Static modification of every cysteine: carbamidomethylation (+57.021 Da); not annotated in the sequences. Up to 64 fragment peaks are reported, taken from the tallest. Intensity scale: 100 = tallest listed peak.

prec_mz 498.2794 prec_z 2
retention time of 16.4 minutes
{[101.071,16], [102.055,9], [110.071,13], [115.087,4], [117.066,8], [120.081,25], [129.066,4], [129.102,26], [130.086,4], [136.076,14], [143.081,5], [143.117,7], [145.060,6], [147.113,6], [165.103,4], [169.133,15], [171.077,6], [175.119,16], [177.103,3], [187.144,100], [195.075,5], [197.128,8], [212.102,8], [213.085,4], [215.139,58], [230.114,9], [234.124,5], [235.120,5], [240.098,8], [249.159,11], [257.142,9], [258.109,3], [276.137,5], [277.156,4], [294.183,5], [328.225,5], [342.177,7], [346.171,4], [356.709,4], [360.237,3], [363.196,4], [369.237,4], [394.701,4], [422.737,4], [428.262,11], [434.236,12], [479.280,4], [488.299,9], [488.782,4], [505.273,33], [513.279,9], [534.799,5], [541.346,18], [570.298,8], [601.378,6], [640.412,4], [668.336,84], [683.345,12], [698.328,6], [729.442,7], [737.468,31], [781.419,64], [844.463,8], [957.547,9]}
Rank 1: TLIYAATSR
Certainty: almost certain, 99%
Could also be: none close
Modifications: none
Molecular formula: C44H74N12O14
Precursor mass error: -0.5 ppm
Share of listed intensity explained: 52%
Measured neutral mass: 994.544 Da
Peak identities:
| m/z | ion |
|---|---|
| 175.119 | y1 |
| 363.196 | y3 |
| 434.236 | y4 |
| 505.273 | y5 |
| 668.336 | y6 |
| 781.419 | y7 |
| 215.139 | b2 |
| 328.225 | b3 |
| 346.171 | y3-NH3 |
| 197.128 | b2-H2O |
| 187.144 | a2 |
| 115.087 | int. AA-CO |
| 143.081 | int. AA |
| 249.159 | int. IY-CO |
| 277.156 | int. IY |
| 136.076 | Y immonium |
Looks chimeric with: GSNFQLDQLQGRK/3 at m/z 497.59, with b2 145.060, y1 147.113, y3 360.237, y5 601.378, y7 844.463, y8 957.547

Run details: Protein digestion was performed with trypsin. Spectrometer: Orbitrap Exploris 480.